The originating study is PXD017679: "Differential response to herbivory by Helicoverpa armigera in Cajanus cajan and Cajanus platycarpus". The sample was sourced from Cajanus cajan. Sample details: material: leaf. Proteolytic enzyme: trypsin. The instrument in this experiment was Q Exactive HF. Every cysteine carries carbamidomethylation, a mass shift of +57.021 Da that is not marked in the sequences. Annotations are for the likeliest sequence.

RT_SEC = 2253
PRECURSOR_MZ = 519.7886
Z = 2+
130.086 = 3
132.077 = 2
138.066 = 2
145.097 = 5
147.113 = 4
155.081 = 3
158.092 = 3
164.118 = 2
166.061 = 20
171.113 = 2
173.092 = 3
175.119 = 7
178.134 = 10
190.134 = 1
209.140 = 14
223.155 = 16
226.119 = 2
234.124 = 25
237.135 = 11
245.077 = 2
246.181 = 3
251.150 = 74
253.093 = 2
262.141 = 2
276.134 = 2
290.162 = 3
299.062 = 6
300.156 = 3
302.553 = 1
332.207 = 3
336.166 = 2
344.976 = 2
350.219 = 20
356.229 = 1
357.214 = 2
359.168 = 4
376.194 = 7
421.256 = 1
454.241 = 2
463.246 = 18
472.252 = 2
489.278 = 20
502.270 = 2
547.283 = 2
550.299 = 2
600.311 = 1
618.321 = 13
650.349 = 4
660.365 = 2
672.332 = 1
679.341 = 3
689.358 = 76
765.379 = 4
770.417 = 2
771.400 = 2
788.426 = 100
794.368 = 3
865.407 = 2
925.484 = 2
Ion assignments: no assignments
Likeliest peptide: unassigned
Observed mass: 1037.563 Da